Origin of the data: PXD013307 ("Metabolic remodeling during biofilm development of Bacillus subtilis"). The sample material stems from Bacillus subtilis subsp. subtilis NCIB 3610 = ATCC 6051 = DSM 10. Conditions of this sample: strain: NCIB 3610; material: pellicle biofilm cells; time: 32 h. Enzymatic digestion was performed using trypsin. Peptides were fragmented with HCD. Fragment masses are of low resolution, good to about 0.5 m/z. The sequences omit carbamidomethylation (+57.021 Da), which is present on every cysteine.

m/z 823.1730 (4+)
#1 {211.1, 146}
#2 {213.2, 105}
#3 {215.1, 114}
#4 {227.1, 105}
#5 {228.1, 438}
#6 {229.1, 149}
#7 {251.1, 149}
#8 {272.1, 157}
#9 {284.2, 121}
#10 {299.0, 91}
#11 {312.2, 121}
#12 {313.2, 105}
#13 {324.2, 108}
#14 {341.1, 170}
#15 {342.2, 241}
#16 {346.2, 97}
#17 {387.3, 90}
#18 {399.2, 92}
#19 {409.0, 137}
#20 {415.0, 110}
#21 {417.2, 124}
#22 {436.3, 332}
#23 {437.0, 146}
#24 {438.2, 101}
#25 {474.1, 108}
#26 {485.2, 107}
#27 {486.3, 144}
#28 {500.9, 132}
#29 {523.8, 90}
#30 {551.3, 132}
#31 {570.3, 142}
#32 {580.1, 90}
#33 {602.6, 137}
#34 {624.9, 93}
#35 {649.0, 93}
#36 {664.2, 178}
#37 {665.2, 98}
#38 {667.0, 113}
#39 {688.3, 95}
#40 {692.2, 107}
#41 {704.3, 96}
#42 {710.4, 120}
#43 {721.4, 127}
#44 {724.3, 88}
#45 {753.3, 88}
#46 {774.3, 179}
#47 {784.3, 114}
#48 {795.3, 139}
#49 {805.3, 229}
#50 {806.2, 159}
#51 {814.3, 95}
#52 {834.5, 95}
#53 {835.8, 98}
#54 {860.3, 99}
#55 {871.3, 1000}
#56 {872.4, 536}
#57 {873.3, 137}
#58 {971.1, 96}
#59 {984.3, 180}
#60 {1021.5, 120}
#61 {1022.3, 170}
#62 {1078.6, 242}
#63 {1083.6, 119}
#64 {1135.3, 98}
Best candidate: LNIPIIGIVDTNCDPDEIDVVIPANDDAIR - very likely
Modifications: only the fixed ones; Chemical formula: C142H233N37O50S; Theoretical neutral mass: 3288.6548 Da; Share of listed intensity explained: 37%; Bonds covered: 11 of 29; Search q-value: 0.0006; Species: Bacillus subtilis; Precursor neutral mass: 3288.663 Da
Peaks accounted for:
y(4): 474.1
y(7): 774.3
y(8): 871.3
y(8)^2: 436.3
y(9): 984.3
y(10): 1083.6
b(2): 228.1
b(3): 341.1
b(4): 438.2
b(5): 551.3
b(7): 721.4
b(8): 834.5
b(7)-17: 704.3
y(8) 13C: 872.4